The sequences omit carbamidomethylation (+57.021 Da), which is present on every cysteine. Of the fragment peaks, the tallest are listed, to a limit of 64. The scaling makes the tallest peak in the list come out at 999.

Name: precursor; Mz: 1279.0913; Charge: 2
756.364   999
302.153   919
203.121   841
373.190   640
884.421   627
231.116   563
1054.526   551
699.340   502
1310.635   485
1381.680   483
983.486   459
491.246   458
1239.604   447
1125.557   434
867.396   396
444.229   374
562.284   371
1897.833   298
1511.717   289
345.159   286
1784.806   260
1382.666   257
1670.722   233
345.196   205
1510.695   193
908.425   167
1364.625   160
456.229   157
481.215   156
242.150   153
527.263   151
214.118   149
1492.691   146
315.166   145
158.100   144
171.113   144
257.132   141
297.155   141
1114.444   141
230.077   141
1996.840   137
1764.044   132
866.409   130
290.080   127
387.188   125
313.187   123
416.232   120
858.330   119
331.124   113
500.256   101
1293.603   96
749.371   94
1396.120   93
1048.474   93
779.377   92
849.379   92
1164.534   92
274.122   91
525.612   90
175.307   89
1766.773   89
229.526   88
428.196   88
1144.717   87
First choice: MVAAATN[Deamidated]NLCEAANAAVQGHASQEK (55%); else MVAAATNN[Deamidated]LCEAANAAVQGHASQEK (45%)
Too few site-determining ions to place the modification firmly.
Protein: Talin-1 (TLN1, Q9Y490)
Residues: 2399-2423
Neutral mass: 2556.168 Da
Peak labels (top candidate): [(171.11, "int(VA)"), (203.12, "a2"), (214.12, "int(AAA)"), (230.08, "int(N[Deamidated]N)"), (231.12, "b2"), (242.15, "int(VAA)"), (274.12, "int(LC)"), (290.08, "int(CE)"), (302.15, "b3"), (313.19, "int(VAAA)"), (315.17, "int(AAAT)"), (331.12, "int(TN[Deamidated]N)"), (345.20, "a4"), (373.19, "b4"), (387.19, "y3-NH3"), (416.23, "a5"), (444.23, "b5"), (491.25, "y4"), (527.26, "b6-H2O"), (562.28, "y5"), (699.34, "y6"), (756.36, "y7"), (866.41, "y8-H2O"), (867.40, "y8-NH3"), (884.42, "y8"), (983.49, "y9"), (1048.47, "y20-H2O 2+"), (1054.53, "y10"), (1125.56, "y11"), (1239.60, "y12"), (1293.60, "y13-NH3"), (1310.64, "y13"), (1381.68, "y14"), (1784.81, "b18-NH3")]

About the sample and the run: In terms of species, the sample is from Homo sapiens. The protease here was trypsin. The technique used to fragment the peptides was HCD.